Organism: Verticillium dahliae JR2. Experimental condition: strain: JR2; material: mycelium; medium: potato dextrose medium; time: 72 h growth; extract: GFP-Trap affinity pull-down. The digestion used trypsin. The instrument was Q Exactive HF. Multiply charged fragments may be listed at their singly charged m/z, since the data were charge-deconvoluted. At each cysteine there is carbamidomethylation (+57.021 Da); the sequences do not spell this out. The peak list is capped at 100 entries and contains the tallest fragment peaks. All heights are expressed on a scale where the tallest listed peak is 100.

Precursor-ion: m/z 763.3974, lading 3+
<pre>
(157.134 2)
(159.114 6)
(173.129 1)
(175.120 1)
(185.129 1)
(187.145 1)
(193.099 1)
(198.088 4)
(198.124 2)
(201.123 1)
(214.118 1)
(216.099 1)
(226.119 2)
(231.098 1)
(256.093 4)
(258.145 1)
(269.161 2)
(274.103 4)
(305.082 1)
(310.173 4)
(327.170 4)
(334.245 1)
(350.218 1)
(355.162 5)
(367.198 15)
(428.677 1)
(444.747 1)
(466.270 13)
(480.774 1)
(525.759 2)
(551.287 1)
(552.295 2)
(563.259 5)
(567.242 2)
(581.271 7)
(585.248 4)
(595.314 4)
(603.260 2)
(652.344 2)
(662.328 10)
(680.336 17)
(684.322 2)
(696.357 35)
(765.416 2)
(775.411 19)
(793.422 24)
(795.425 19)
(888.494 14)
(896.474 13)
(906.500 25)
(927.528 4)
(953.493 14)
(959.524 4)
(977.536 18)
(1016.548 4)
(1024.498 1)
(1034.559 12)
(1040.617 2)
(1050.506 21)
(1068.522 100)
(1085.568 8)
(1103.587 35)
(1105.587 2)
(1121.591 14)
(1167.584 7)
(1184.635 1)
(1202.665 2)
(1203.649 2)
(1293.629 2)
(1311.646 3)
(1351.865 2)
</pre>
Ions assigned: 157.13 = LA-CO internal | 173.13 = TV-CO internal | 185.13 = LA internal | 198.09 = GTG-H2O internal | 201.12 = TV internal | 216.10 = GTG internal | 231.10 = TE internal | 256.09 = N(+0.98)GT-H2O internal | 258.15 = TGV internal | 274.10 = N(+0.98)GT internal | 310.17 = y2 | 350.22 = HVI internal | 367.20 = y3 | 444.75 = b9-H2O++ | 466.27 = y4 | 525.76 = y10-H2O++ | 552.30 = b12-H2O++ | 563.26 = b6-H2O | 581.27 = b6 | 595.31 = y5 | 652.34 = a7 | 662.33 = b7-H2O | 680.34 = b7 | 696.36 = y6 | 775.41 = b8-H2O | 793.42 = b8 | 795.43 = y7 | 888.49 = b9-H2O | 896.47 = y8 | 906.50 = b9 | 953.49 = y9 | 959.52 = b10-H2O | 977.54 = b10 | 1016.55 = b11-H2O | 1034.56 = b11 | 1050.51 = y10-H2O | 1068.52 = y10 | 1103.59 = b12-H2O | 1121.59 = b12 | 1167.58 = y11 | 1202.67 = b13-H2O | 1293.63 = y13-H2O | 1311.65 = y13
ID: EGTGVHVILAGSVN(+0.98)GTVTEVGYK
Estimated confidence: 99%
Mods: deamidation on N14
Formula: C100H162N26O35
Monoisotopic mass: 2287.1696 Da
Precursor mass error: +0.3 ppm
Share of listed intensity explained: 88%
Backbone bonds with an ion: 16 of 22
Order not shown by the fragments: E1-H6, Y22-K23